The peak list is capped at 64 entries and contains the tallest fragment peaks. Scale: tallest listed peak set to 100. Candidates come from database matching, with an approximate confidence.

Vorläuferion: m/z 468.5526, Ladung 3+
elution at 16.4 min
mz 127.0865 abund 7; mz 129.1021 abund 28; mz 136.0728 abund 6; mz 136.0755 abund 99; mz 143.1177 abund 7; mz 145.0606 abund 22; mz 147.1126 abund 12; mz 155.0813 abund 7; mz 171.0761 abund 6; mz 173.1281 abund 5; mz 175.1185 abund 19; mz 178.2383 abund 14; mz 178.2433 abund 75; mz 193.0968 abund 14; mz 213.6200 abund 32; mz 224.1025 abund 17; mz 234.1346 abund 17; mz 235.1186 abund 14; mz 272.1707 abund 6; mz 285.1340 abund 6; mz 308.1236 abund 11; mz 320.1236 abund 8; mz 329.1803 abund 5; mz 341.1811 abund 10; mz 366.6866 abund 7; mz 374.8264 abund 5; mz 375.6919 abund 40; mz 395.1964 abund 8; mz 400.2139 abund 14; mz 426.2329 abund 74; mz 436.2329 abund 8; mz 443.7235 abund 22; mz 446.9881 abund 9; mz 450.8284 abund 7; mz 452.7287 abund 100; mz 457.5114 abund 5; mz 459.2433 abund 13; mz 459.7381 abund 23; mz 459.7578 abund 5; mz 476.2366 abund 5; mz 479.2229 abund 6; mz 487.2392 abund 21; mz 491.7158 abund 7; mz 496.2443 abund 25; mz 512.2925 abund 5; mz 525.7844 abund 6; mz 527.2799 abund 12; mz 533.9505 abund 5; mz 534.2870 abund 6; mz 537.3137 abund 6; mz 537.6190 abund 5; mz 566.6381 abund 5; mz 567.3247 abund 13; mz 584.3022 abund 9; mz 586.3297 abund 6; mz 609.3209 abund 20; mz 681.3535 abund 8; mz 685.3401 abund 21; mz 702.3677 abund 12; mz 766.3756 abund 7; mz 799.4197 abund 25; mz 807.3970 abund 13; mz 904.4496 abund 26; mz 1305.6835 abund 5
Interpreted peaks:
ion	m/z
y3	329.1803
y4	426.2329
y4++	213.6200
y5	527.2799
y6	584.3022
y7	681.3535
y7++	341.1811
b2	145.0606
b3	308.1236
y8-H2O++	375.6919
y9-H2O	807.3970
y10-H2O	904.4496
y10-H2O++	452.7287
y11-H2O++	496.2443
internal PG-CO	127.0865
internal PG	155.0813
Imm-Y	136.0755
Ranked matches:
1) SGYSSPGSPGTPGSR(+10) (very strong, 99%)
Modified residues: a heavy SILAC label on R15
Monoisotopic mass: 1402.6352 Da
Precursor error: +0.5 ppm
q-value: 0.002
Source protein: Microtubule-associated protein tau (MAPT, P10636)
Organism: Homo sapiens
Measured neutral mass: 1402.636 Da

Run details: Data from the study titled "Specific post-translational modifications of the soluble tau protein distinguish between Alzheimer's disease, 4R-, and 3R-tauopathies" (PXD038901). Sample organism: Homo sapiens. Sample details: material: post mortem brain cortex. Enzyme: trypsin. Instrument: Orbitrap Fusion Lumos, HCD.